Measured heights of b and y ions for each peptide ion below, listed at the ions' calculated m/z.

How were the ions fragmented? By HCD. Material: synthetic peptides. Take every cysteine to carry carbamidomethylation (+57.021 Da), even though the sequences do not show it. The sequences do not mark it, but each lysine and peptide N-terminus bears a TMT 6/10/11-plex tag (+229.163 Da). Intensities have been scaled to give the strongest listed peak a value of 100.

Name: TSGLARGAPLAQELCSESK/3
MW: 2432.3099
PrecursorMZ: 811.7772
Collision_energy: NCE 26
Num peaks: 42
331.218 14 b1
376.276 31 y1
408.250 12 b6 2+
418.250 7 b2
420.210 5 y5 2+
436.761 5 b7 2+
463.308 60 y2
472.280 10 b8 2+
475.271 7 b3
520.806 7 b9 2+
577.348 17 b10 2+
588.355 12 b4
592.350 26 y3
612.867 19 b11 2+
659.393 10 b5
676.896 43 b12 2+
679.382 60 y4
741.417 100 b13 2+
745.890 5 y11 2+
797.959 36 b14 2+
815.494 5 b6
839.413 71 y5
877.975 21 b15 2+
921.491 7 b16 2+
923.488 5 y15 2+
943.552 12 b8
952.497 43 y6
986.012 19 b17 2+
1008.541 7 y17 2+
1029.528 10 b18 2+
1052.057 17 y18 2+
1081.540 24 y7
1153.689 7 b10
1209.598 10 y8
1224.726 10 b11
1280.635 12 y9
1352.785 5 b12
1393.719 2 y10
1481.827 10 b13
1490.772 7 y11
1594.911 5 b14
1618.831 5 y13

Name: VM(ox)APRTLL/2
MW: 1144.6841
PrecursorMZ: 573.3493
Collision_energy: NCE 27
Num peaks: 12
132.102 8 y1
245.186 23 y2
329.239 93 b1
346.234 5 y3
400.736 54 b5 2+
451.260 35 b6 2+
476.274 19 b2
507.802 100 b7 2+
547.311 36 b3
599.388 29 y5
670.425 17 y6
817.460 27 y7

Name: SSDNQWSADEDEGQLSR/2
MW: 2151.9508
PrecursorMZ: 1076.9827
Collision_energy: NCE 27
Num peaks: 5
519.261 100 b3
560.315 33 y5
689.358 100 y6
933.427 67 y8
1220.538 33 b9

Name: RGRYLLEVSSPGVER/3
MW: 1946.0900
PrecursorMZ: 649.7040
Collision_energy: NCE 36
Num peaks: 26
175.119 100 y1
279.156 9 y5 2+
300.201 7 b3 2+
304.162 5 y2
322.672 1 y6 2+
381.732 3 b4 2+
386.271 3 b1
438.274 6 b5 2+
443.293 3 b2
460.251 4 y4
494.816 5 b6 2+
557.304 28 y5
559.338 36 b7 2+
608.872 7 b8 2+
652.388 7 b9 2+
695.904 13 b10 2+
731.368 36 y7
744.430 2 b11 2+
772.941 44 b12 2+
781.420 10 y14 2+
822.475 12 b13 2+
830.437 26 y8
886.996 33 b14 2+
959.479 14 y9
1072.563 6 y10
1185.647 3 y11

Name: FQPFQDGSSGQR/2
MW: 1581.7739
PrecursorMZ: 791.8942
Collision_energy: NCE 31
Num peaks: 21
175.119 17 y1
303.178 1 y2
360.199 3 y3
377.239 35 b1
447.231 3 y4
505.297 79 b2
591.284 100 y6
603.779 1 y11 2+
706.311 6 y7
749.418 13 b4
834.370 4 y8
877.477 9 b5
981.438 4 y9
992.504 58 b6
1049.525 4 b7
1078.491 68 y10
1136.557 5 b8
1206.550 19 y11
1223.589 6 b9
1280.611 3 b10
1408.669 10 b11

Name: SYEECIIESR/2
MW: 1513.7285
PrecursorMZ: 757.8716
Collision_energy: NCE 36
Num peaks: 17
175.119 32 y1
262.151 100 y2
317.202 28 b1
391.194 7 y3
480.266 14 b2
504.278 9 y4
609.308 27 b3
617.362 6 y5
738.351 39 b4
777.392 22 y6
898.381 73 b5
906.435 22 y7
1011.465 61 b6
1035.478 15 y8
1124.550 24 b7
1198.541 22 y9
1253.592 28 b8

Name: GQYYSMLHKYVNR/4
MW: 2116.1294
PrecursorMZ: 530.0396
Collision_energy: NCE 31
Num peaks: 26
175.119 12 y1
287.192 2 b1
289.162 2 y2
349.208 15 y6 3+
386.903 6 y7 3+
388.230 3 y3
415.250 32 b2
430.583 5 y8 3+
454.779 28 y5 2+
459.594 11 y9 3+
513.948 5 y10 3+
522.955 12 b9 3+
523.309 100 y6 2+
551.294 15 y4
577.309 5 b10 3+
578.314 57 b3
579.851 46 y7 2+
605.300 4 b8 2+
610.332 2 b11 3+
645.371 36 y8 2+
688.887 76 y9 2+
741.377 10 b4
770.419 10 y10 2+
828.409 16 b5
959.449 10 b6
1072.533 6 b7

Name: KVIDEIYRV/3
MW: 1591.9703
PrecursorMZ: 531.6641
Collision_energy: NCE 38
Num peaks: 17
118.086 2 y1
274.187 2 y2
294.218 25 b1 2+
343.752 27 b2 2+
400.294 14 b3 2+
437.251 4 y3
457.807 74 b4 2+
522.329 100 b5 2+
550.335 11 y4
578.871 54 b6 2+
587.428 2 b1
660.402 17 b7 2+
679.377 29 y5
794.404 13 y6
907.488 14 y7
1006.557 6 y8
1043.650 2 b5